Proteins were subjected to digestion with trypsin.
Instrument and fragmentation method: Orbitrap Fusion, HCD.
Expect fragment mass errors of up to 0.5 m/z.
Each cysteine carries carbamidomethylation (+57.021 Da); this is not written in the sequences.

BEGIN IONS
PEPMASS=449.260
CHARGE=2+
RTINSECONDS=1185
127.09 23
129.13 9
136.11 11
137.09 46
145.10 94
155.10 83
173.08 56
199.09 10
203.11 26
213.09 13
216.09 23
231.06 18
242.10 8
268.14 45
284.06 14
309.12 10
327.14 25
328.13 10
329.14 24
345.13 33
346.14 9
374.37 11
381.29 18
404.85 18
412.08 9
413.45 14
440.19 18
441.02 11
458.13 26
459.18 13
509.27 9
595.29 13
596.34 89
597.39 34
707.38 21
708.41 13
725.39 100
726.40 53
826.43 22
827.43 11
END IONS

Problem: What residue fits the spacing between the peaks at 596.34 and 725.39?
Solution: Difference 129.05, in line with glutamate (E) (residue mass 129.04).

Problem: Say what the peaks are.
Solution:
y1	155.10
y2	268.14
y3	381.29
y4	509.27
y5	596.34
y6	725.39
y7	826.43
b2	173.08
y1-H2O	137.09
y6-H2O	707.38
b3-H2O	284.06
a2	145.10
prec-H2O²⁺	440.19
y5 13C	597.39
y6 13C	726.40
y7 13C	827.43

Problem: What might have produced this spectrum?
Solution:
1. ATESQIIK(+8), confident

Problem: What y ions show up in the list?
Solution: y1, y2, y3, y4, y5, y6 and y7.

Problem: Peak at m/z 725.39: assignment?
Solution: m/z 725.39 corresponds to y6, i.e. the last 6 residues (ESQIIK), charge 1+.

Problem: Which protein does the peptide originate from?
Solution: Zuotin (ZUO1, P32527), residues 111 to 118.